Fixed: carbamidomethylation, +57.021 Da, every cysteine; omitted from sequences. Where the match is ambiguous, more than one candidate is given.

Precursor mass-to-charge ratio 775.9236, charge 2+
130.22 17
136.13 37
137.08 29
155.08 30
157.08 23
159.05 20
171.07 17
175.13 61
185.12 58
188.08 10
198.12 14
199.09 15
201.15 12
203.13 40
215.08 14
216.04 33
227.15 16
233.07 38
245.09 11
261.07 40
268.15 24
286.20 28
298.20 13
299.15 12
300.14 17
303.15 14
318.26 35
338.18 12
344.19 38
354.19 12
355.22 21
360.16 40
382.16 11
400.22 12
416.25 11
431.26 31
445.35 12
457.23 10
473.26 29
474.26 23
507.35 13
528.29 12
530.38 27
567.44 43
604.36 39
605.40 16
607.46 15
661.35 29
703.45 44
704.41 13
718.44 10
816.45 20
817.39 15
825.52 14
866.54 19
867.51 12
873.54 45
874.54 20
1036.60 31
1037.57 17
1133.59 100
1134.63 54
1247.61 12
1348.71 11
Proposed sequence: TTTNPYVLMVLYK[Label:13C(6)15N(2)] (high)
Calculated mass: 1549.8306 Da | Precursor error: +1.4 ppm | Share of listed intensity explained: 47% | Source protein: Lymphocyte cytosolic protein 2 (LCP2, Q13094) | Position in protein: 454-466 | Taxon: Homo sapiens | Neutral mass: 1549.833 Da
Identified fragments: 1133.59 y9, 175.13 a2, 185.12 b2-H2O, 1134.63 y9 iso1, 873.54 y7, 567.44 y9^2, 203.13 b2, 136.13 Y immonium, 318.26 y2, 431.26 y3, 1036.60 y8, 155.08 y1, 661.35 y5, 286.20 b3-H2O, 530.38 y4, 874.54 y7 iso1, 1037.57 y8 iso1, 300.14 y2-H2O, 1247.61 y10, 400.22 b4-H2O, 1348.71 y11

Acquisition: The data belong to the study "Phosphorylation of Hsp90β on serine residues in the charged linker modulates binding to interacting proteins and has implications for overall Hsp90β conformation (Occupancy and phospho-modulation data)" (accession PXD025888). The specimen is from Homo sapiens. Acquired on Orbitrap Fusion. Fragments were measured at unit resolution, so match them within 0.5 m/z.